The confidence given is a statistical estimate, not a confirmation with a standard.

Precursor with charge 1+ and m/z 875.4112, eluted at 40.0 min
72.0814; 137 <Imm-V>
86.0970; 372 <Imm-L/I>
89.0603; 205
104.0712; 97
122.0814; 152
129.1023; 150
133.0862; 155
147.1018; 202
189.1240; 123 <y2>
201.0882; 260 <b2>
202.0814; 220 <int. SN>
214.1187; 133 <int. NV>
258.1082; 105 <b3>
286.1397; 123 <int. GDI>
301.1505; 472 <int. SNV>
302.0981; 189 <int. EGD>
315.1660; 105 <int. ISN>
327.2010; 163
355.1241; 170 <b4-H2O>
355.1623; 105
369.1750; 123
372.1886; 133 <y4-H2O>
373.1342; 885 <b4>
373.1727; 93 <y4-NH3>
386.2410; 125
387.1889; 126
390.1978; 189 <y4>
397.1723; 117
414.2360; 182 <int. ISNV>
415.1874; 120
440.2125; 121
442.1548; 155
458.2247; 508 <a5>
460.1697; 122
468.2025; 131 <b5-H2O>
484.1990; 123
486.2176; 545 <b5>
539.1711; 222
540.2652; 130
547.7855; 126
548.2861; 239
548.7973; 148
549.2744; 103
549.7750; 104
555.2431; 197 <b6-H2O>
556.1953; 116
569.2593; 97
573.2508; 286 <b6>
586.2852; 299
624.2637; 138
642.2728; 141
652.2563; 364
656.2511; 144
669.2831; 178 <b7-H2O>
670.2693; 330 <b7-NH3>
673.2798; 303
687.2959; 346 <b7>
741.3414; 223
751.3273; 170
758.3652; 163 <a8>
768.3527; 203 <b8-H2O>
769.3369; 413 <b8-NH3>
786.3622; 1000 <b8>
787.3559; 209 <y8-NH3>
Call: AEGDISNVA (very strong)
Mods: none | Monoisotopic mass: 874.4032 Da | Precursor mass error: +0.8 ppm | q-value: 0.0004 | Source protein: Ataxin-10 (ATXN10, Q9UBB4) | Position in protein: 359-367 | Observed mass: 874.404 Da

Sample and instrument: In terms of species, the sample is from Homo sapiens. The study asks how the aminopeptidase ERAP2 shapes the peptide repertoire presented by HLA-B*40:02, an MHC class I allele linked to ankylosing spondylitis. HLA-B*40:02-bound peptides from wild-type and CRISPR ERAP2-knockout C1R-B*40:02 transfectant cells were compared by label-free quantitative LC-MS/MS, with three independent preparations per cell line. Conditions of this sample: strain: HMy2.C1R transfected with HLA-B*40:02; material: B lymphoblastoid cells; extract: HLA class I-bound peptides (W6/32 immunoaffinity, acid elution). No enzymatic digestion preceded the measurement of these peptides. Spectra were acquired by HCD fragmentation; the instrument was Q Exactive.